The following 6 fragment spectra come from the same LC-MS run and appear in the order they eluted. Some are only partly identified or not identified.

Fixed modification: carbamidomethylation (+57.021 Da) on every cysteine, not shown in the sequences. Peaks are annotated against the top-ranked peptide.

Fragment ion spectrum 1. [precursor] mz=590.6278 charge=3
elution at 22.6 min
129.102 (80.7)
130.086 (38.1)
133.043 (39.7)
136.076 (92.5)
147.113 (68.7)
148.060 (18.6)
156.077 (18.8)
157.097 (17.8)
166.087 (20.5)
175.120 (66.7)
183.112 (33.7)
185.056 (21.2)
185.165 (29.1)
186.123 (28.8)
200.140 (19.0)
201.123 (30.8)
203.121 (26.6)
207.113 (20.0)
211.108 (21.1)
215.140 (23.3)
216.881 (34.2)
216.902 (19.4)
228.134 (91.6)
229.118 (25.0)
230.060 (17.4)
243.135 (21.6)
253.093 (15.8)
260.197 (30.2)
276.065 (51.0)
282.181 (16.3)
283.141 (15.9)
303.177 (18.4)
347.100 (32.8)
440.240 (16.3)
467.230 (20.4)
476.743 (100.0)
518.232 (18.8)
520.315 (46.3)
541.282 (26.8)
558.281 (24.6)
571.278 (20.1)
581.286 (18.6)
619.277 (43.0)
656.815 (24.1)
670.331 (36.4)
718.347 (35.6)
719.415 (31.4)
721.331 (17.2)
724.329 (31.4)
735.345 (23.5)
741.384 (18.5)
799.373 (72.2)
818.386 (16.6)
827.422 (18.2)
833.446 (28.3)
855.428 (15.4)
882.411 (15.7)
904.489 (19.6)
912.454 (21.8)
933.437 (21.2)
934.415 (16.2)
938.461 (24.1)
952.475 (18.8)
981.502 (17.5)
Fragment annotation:
228.134 b2+
799.373 y6+
175.120 y1+
670.331 y5+
541.282 y4+
656.815 y11++
912.454 y7+
211.108 b2-NH3+
200.140 a2+
952.475 b9-NH3+
303.177 y2+
721.331 y12++
440.240 y3+
Match: INVEATNNIEETHQR selected as M+2
Certainty: firm

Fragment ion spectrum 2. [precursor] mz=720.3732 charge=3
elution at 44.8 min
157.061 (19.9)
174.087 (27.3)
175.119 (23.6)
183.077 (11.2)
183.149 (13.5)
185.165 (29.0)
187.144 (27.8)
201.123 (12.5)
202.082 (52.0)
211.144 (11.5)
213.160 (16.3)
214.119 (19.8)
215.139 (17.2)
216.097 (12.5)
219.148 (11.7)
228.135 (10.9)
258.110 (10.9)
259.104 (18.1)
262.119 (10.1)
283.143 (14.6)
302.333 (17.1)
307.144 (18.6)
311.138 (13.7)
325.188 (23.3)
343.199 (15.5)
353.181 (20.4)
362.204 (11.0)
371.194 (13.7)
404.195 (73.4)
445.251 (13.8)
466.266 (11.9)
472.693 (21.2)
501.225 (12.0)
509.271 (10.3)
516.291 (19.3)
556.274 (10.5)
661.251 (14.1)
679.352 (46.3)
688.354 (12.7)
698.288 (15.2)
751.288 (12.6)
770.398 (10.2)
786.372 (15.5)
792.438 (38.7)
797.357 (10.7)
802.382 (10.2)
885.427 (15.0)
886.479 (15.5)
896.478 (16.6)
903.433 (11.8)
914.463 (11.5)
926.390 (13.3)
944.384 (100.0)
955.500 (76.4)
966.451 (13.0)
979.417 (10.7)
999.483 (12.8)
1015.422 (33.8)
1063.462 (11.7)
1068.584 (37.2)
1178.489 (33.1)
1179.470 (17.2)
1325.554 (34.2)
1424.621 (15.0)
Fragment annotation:
404.195 y3+
187.144 a2+
307.144 y2+
215.139 b2+
885.427 y9-H2O+
688.354 y7+
903.433 y9+
1063.462 y10+
802.382 y8+
770.398 b7+
Match: TLIDNNVLVICTNGGGIPCK selected as M+1
Certainty: good

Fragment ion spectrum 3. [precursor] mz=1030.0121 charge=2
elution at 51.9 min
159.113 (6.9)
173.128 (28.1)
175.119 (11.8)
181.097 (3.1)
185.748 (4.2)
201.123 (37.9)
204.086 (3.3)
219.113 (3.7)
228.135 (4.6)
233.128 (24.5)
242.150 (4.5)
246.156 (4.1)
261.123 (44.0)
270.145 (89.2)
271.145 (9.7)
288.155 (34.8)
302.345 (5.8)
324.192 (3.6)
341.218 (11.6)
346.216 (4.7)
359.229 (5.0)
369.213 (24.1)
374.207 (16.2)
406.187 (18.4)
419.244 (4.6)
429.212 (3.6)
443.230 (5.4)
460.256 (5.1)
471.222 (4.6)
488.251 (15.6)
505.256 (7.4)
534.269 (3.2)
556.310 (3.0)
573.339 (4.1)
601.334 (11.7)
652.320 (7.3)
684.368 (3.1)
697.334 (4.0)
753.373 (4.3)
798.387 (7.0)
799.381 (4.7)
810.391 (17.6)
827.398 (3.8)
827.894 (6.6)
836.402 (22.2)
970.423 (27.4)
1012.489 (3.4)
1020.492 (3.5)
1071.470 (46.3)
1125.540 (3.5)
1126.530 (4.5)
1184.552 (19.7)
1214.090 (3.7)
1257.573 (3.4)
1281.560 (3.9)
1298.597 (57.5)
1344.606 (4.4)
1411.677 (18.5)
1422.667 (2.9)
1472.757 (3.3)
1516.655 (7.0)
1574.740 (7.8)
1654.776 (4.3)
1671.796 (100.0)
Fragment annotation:
1671.796 y14+
270.145 b3-H2O+
1298.597 y11+
1071.470 y9+
261.123 PY internal
201.123 b2+
288.155 b3+
173.128 a2+
970.423 y8+
233.128 PY-CO internal
369.213 b4-H2O+
836.402 y14++
1184.552 y10+
1411.677 y12+
406.187 y3+
810.391 y7+
374.207 PYI internal
488.251 PYIN internal
175.119 y1+
601.334 PYINL internal
341.218 INL internal
1574.740 y13+
505.256 y4+
652.320 y5+
827.894 y14-NH3++
228.135 IN internal
1654.776 y14-NH3+
753.373 y6+
246.156 y2+
697.334 y12-H2O++
1281.560 y11-NH3+
827.398 y14-H2O++
Match: SLSVPYINLTCGTFVCAR selected as M+1
Certainty: firm

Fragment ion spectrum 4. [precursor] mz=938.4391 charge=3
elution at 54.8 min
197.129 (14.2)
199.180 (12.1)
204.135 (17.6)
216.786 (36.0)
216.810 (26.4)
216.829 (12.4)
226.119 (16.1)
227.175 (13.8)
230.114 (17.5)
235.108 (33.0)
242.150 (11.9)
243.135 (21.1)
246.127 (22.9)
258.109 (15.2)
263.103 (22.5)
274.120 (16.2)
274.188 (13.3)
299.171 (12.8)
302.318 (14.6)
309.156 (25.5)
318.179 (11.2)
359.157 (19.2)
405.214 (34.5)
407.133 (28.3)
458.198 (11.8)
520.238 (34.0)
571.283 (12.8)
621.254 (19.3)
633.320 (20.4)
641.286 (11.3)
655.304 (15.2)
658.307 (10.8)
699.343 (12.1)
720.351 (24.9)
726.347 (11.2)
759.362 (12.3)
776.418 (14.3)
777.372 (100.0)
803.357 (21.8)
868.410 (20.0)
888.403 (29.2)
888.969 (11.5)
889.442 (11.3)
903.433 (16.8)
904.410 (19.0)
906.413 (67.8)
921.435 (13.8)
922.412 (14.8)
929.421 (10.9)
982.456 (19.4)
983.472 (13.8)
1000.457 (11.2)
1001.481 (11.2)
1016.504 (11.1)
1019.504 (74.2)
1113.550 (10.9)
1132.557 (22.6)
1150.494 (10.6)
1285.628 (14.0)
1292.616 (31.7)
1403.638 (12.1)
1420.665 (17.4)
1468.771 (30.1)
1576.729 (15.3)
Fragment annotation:
777.372 y8+
1019.504 y10+
906.413 y9+
405.214 y4+
520.238 y5+
235.108 a2+
1292.616 y12+
888.403 y9-H2O+
720.351 y7+
246.127 CI-CO internal
263.103 b2+
803.357 b7-H2O+
243.135 LE internal
633.320 y6+
621.254 b5+
359.157 TQE internal
904.410 b8-H2O+
204.135 y2+
230.114 TQ internal
1420.665 y13+
274.120 CI internal
258.109 QE internal
922.412 b8+
227.175 IL internal
759.362 y8-H2O+
1403.638 y13-NH3+
199.180 IL-CO internal
242.150 QI internal
458.198 TNNQ internal
318.179 y3+
1001.481 y10-H2O+
1150.494 b10+
Match: DFTQESLTNNQIQCILEGSLDSNGK selected as M+2
Certainty: tentative
Alternative assignments: DFTQESLTNNQ(deam)IQCILEGSLDSNGK selected as M+1 (speculative); DFTQESLTNN(deam)QIQCILEGSLDSNGK selected as M+1 (speculative); DFTQESLTN(deam)NQIQCILEGSLDSNGK selected as M+1 (speculative)
The extra dalton could be deamidation or an isotope peak.

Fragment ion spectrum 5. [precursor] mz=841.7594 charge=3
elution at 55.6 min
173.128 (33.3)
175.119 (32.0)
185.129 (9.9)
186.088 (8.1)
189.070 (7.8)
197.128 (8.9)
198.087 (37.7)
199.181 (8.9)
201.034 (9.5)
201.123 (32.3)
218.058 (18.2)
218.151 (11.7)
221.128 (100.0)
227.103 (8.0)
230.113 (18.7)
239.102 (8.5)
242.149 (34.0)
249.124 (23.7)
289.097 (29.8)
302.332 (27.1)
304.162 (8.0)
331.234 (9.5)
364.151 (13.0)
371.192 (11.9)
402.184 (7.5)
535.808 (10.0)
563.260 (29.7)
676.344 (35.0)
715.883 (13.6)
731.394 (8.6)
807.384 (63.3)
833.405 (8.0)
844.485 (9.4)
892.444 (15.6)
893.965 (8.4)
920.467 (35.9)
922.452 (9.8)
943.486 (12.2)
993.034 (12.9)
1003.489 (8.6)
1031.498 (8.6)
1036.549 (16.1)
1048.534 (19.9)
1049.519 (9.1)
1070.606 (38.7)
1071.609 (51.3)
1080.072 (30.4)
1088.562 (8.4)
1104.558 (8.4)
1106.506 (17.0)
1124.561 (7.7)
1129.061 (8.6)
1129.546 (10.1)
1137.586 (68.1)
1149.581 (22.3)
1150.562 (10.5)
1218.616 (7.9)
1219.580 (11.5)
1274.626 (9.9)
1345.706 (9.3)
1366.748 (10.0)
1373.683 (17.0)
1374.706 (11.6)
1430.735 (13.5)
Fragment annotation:
221.128 a2+
1137.586 y20++
807.384 y6+
920.467 y7+
676.344 y5+
242.149 QL internal
173.128 VT-CO internal
201.123 VT internal
175.119 y1+
1080.072 y19++
563.260 y4+
249.124 b2+
1149.581 y9+
1048.534 y8+
230.113 TQ internal
1373.683 b13+
1036.549 y18++
892.444 b8+
364.151 b3+
993.034 y17++
943.486 y16++
1274.626 b12+
1345.706 a13+
197.128 PV internal
1031.498 y8-NH3+
1129.061 y20-NH3++
1088.562 b10+
893.965 y15++
304.162 y2+
Match: TFDSSVVRPVEGVTQLMLCVER selected as M+1
Certainty: firm

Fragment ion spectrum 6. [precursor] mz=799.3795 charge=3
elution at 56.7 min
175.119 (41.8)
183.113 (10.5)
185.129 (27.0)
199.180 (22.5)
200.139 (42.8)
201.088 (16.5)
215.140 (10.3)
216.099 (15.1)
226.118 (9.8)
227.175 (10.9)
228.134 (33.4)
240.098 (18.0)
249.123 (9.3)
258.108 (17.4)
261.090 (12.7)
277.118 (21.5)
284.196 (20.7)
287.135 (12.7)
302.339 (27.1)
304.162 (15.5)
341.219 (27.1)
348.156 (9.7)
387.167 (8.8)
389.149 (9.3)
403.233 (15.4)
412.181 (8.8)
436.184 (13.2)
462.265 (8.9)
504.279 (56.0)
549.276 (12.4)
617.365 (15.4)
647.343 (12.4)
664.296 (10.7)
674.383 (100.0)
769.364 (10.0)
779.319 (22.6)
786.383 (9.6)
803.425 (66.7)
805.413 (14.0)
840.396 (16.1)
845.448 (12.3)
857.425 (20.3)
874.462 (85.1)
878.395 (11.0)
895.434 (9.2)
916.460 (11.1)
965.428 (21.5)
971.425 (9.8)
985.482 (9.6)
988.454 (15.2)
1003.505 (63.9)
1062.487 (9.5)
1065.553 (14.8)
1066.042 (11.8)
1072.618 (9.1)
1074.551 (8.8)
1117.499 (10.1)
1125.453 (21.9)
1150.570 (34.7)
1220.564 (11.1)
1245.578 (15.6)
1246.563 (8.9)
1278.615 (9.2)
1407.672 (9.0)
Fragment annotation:
674.383 y6+
874.462 y8+
803.425 y7+
1003.505 y9+
504.279 y4+
200.139 a2+
175.119 y1+
1150.570 y10+
228.134 b2+
341.219 b3+
199.180 LL-CO internal
277.118 FE internal
284.196 LLG internal
857.425 b8+
240.098 QE-H2O internal
258.108 QE internal
201.088 EA internal
840.396 b8-NH3+
304.162 y2+
403.233 y3+
617.365 y5+
988.454 b9+
261.090 ME internal
287.135 y2-NH3+
227.175 LL internal
215.140 IT internal
1117.499 b10+
769.364 b7-NH3+
971.425 b9-NH3+
348.156 FEA internal
786.383 b7+
985.482 y9-H2O+
249.123 FE-CO internal
389.149 MQE internal
1278.615 y11+
1407.672 y12+
Match: NLLGMQEAMEQFEAEGITVER selected as M+1
Certainty: firm

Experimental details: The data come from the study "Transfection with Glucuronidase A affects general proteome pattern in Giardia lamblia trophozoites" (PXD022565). The material is from Giardia duodenalis assemblage B. The study tests how stable transfection with a plasmid expressing a foreign gene (E. coli glucuronidase A, GusA, with a puromycin resistance marker) changes the whole proteome of Giardia lamblia WBC6 trophozoites. Untransfected and GusA-transfected trophozoites were compared by label-free shotgun proteomics with three biological replicates each and three repeat injections. Trophozoite pellets lysed in 8 M urea, reduced, alkylated, acetone precipitated, trypsin digested; 500 ng injected in triplicate on EASY-nLC 1000 C18 60 min gradient, Q Exactive HF, top-15 data-dependent acquisition. The sample: strain: WBC6; material: trophozoites; genotype: wild type (untransfected); medium: modified TYI-S-33. The proteins were cleaved with trypsin. Acquisition: HCD on Q Exactive HF.